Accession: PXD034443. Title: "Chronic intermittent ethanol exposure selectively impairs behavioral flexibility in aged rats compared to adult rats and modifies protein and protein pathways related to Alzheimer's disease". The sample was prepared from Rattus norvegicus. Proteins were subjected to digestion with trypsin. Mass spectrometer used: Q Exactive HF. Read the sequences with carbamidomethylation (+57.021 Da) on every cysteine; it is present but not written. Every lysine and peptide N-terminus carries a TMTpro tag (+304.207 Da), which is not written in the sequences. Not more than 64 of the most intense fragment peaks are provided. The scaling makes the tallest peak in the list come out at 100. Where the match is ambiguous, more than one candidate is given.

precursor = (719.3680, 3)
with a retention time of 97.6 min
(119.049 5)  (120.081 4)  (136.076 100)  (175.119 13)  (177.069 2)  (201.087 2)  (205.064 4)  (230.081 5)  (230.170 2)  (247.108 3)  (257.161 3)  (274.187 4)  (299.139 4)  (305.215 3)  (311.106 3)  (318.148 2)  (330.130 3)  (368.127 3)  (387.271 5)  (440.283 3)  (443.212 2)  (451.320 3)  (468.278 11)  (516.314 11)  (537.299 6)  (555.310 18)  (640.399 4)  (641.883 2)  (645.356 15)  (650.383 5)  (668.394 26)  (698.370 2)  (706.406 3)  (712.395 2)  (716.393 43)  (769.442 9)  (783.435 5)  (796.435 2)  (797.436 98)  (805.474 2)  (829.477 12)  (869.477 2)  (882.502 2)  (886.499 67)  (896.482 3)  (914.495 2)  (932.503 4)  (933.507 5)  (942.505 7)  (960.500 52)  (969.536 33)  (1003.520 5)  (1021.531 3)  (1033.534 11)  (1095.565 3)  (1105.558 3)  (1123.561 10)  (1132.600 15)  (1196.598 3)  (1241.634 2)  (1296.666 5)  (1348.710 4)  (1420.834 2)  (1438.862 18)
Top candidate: YSLEYYM[Oxidation]GLAEELVR
Confidence: firm
Formula: C92[13C]7H151N19[15N]2O30S
Calculated mass: 2155.0832 Da
Backbone bonds with an ion: 14 of 14
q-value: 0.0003
Protein: Pyruvate carboxylase, mitochondrial (Pc, P52873)
Position in protein: 718-732
Residues the ladder does not order: none
Ions assigned: 175.119 is y1, 274.187 is y2, 387.271 is y3, 516.314 is y4, 645.356 is y5, 716.393 is y6, 829.477 is y7, 886.499 is y8, 1033.534 is y9, 1196.598 is y10, 468.278 is b1, 555.310 is b2, 668.394 is b3, 797.436 is b4, 960.500 is b5, 1123.561 is b6, 257.161 is y2-NH3, 869.477 is y8-NH3, 969.536 is y9-CH4SO, 1132.600 is y10-CH4SO, 537.299 is b2-H2O, 650.383 is b3-H2O, 1105.558 is b6-H2O, 440.283 is a1, 640.399 is a3, 769.442 is a4, 932.503 is a5, 1095.565 is a6, 177.069 is int. M[Oxidation]G-CO, 201.087 is int. AE, 205.064 is int. M[Oxidation]G, 311.106 is int. YM[Oxidation], 318.148 is int. M[Oxidation]GL, 330.130 is int. AEE, 368.127 is int. YM[Oxidation]G, 443.212 is int. LAEE, 136.076 is imm. Y, 305.215 is cleaved tag